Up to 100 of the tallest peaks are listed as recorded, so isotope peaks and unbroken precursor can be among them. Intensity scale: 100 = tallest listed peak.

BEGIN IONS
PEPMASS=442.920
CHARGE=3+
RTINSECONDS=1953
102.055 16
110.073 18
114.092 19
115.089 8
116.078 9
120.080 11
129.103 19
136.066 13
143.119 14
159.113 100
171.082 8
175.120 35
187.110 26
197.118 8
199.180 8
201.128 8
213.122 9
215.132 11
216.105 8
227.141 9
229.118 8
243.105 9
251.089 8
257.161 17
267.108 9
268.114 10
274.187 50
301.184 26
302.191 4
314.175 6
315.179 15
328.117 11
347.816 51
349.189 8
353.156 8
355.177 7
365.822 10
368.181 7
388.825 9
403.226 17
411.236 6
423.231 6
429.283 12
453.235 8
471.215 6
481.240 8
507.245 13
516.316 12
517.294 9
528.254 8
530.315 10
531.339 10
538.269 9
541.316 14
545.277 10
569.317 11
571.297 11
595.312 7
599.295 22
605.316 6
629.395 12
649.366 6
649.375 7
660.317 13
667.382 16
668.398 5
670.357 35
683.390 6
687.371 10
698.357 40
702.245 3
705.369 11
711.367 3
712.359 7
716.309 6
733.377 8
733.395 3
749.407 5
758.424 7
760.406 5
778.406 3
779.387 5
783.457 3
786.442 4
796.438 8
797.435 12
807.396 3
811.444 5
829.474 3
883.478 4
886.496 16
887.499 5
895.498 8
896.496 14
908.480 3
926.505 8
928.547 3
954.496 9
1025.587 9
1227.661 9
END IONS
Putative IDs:
1. VANRGAEIIEVR (99%)
Modifications: none | Elemental formula: C56H99N19O18 | Monoisotopic mass: 1325.7415 Da | Intensity explained: 28% | Bonds covered: 9 of 11 | Taxon: Corynebacterium glutamicum | Precursor neutral mass: 1325.738 Da | Order not shown by the fragments: A2-R4
Matched peaks: 102.055 = imm(E); 143.119 = a2; 175.120 = y1; 257.161 = a3; 274.187 = y2; 403.226 = y3; 516.316 = y4; 541.316 = a6; 569.317 = b6; 629.395 = y5; 670.357 = a7; 698.357 = b7; 758.424 = y6; 811.444 = b8; 829.474 = y7; 886.496 = y8; 887.499 = y8+i; 1025.587 = y9-NH3; 1227.661 = y11

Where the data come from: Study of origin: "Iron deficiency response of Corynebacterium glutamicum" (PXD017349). The biological source of the sample is Corynebacterium glutamicum ATCC 13032. Cells disrupted by bead beating; soluble proteins digested in solution with trypsin; ultrafiltered through a 10 kDa filter; nanoLC-MS/MS shotgun (DDA) and SWATH-MS on a TripleTOF 6600. Digested with trypsin. Source instrument: TripleTOF 6600.